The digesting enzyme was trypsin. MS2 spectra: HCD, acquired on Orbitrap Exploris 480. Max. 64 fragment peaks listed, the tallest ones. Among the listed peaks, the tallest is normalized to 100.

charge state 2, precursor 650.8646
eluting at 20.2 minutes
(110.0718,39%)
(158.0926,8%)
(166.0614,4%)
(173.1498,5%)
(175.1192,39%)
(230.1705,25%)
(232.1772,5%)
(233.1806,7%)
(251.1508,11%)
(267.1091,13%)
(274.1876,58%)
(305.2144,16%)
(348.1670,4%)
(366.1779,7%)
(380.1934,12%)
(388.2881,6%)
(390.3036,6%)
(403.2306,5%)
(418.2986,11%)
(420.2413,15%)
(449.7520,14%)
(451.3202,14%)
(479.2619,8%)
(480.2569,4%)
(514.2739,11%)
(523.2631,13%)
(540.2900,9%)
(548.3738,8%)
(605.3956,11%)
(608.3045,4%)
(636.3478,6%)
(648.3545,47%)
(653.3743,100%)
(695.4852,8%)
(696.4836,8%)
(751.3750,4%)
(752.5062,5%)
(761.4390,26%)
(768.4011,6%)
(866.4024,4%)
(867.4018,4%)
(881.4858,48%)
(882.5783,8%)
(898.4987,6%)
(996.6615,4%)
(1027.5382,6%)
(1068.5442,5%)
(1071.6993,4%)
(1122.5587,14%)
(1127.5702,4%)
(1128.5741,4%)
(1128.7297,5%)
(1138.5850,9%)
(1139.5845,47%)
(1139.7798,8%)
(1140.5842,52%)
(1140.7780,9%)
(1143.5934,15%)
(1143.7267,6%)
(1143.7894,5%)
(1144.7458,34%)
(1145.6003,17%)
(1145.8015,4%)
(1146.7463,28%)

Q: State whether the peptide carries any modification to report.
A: Yes, the peptide carries a TMTpro tag on the N-terminus.

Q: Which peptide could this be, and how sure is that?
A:
#1 [+304.2071]-DIDIHEVR [high]

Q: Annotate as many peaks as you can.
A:
ion	m/z
y(1)	175.1192
y(2)	274.1876
y(3)	403.2306
y(4)	540.2900
y(5)	653.3743
y(6)	768.4011
y(7)	881.4858
b(1)	420.2413
b(3)	648.3545
b(4)	761.4390
b(5)	898.4987
b(5)²⁺	449.7520
b(6)	1027.5382
b(6)²⁺	514.2739
y(1)-NH3	158.0926
y(4)-NH3	523.2631
y(5)-NH3	636.3478
y(6)-NH3	751.3750
int(IH)	251.1508
int(HE)	267.1091
int(DIH)	366.1779
int(IHE)	380.1934
int(IDIH)	479.2619
immonium H	110.0718
tag ion	305.2144

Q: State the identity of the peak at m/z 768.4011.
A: That peak, m/z 768.4011, is y(6): the last 6 residues (DIHEVR), charge 1+.

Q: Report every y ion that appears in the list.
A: y1, y2, y3, y4, y5, y6 and y7.